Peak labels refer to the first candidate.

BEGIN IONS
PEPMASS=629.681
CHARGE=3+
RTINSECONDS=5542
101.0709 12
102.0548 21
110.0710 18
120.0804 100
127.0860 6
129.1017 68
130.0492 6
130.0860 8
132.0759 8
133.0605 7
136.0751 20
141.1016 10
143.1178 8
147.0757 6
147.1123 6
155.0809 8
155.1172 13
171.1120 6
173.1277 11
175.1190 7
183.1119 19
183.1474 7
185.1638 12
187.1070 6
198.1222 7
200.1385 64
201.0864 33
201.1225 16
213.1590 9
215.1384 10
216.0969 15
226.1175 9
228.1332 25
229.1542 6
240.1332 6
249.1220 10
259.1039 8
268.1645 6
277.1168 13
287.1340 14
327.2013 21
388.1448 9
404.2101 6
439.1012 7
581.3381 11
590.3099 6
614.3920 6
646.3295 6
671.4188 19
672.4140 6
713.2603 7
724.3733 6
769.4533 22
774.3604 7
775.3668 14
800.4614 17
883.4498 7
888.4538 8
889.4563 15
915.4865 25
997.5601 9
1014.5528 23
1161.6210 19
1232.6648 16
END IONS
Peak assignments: immonium F 120.0804 | a2 200.1385 | y8 915.4865 | b2 228.1332 | y9 1014.5528 | immonium E 102.0548 | b3 327.2013 | y6 671.4188 | y10 1161.6210 | y7 800.4614 | y11 1232.6648 | int(SQA) 287.1340 | immonium Q 101.0709 | y1 175.1190 | y5 614.3920 | y13++ 724.3733
Proposed peptides:
  NLVISQAFVDEGPTLKR (prob. 99%)
Calculated monoisotopic mass: 1886.0262 Da
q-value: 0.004
Protein's organism: Bacillus subtilis
Termini: one end was not made by the enzyme
Order taken from the database: N1-L2, S5-Q6, P13-K16

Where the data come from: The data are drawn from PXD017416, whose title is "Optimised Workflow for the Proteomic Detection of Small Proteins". Species sampled: Bacillus subtilis subsp. subtilis str. 168. The sample: strain: 168 trp+; material: cells (intracellular proteins); extract: Lys-C digest; method: Q Exactive, HCD. These are HCD spectra.